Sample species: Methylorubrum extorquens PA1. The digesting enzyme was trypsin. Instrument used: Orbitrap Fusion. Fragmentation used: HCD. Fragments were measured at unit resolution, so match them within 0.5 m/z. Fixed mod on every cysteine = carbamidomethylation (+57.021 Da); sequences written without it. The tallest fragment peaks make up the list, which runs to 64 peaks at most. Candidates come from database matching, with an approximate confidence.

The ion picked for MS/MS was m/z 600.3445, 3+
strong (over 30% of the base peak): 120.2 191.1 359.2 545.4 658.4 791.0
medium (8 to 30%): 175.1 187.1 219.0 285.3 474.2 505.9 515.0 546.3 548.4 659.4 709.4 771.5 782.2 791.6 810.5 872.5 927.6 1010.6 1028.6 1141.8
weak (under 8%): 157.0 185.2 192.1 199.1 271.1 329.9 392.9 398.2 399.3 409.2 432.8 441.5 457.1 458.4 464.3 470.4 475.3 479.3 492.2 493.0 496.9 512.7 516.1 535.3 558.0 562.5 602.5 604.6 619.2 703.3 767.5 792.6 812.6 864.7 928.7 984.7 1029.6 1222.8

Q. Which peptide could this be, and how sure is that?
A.
- AFGGRLPLDTILADAIR, 99%

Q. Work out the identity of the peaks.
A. y6 = 658.4; y5 = 545.4; y15^2+ = 791.0; a2 = 191.1; y3 = 359.2; imm F = 120.2; y4 = 474.2; b10 = 1028.6; y6 M+1 = 659.4; b10^2+ = 515.0; b10-H2O^2+ = 505.9; y15-H2O^2+ = 782.2; b9 = 927.6; b10-H2O = 1010.6; y7 = 771.5; b2 = 219.0; y5 M+1 = 546.3; b11 = 1141.8; y1 = 175.1; y8 = 872.5; b8 = 812.6; b9 M+1 = 928.7; b6 = 602.5; y2-NH3 = 271.1; y4 M+1 = 475.3; y16^2+ = 864.7; y6^2+ = 329.9; b10 M+1 = 1029.6; b9^2+ = 464.3

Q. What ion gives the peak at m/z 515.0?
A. The ion b10^2+ accounts for m/z 515.0: the first 10 residues (AFGGRLPLDT), charge 2+.

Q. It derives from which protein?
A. Gamma-glutamyltransferase (KEC54_05900, A0AAX3WKK1), residues 122 to 138 (other genes whose proteins hold it: 1).

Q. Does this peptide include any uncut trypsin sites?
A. The sequence shows 1: after R5.

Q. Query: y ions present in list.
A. y1, y3, y4, y5, y6, y7, y8, y15 and y16.